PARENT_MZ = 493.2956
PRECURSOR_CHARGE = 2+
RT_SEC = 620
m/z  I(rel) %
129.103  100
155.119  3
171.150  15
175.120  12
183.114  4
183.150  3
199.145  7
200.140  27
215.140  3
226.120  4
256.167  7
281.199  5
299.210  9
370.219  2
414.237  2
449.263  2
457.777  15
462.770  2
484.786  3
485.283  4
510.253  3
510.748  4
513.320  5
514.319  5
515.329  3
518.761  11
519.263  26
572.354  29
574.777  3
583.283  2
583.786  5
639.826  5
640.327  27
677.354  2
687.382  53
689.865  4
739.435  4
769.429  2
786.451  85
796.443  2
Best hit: AKVDGNLLR
Reliability: firm, 99%
Modifications: none
Mass error: +5.1 ppm
Explained intensity: 50%
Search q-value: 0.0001
From protein: proline dehydrogenase (DEACI_1913, A0A8S0W7X8)
Residues: 196-204
Measured neutral mass: 984.577 Da
Peak identities:
175.120 → y1
515.329 → y4
572.354 → y5
687.382 → y6
786.451 → y7
457.777 → y8²⁺
200.140 → b2
299.210 → b3
414.237 → b4
769.429 → y7-NH3
449.263 → y8-NH3²⁺
183.114 → b2-NH3
281.199 → b3-H2O
484.786 → precursor-NH3²⁺

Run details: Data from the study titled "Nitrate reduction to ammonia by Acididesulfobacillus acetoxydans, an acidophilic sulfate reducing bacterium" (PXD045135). Sample origin: Acididesulfobacillus acetoxydans. Sample details: strain: DSM 29876; material: cells; medium: anoxic basal medium with glycerol and yeast extract; time: mid-exponential phase; treatment: nitrate as electron acceptor (20 mM nitrate). The peptides result from digestion with trypsin. Data were collected with HCD fragmentation on Orbitrap Exploris 480.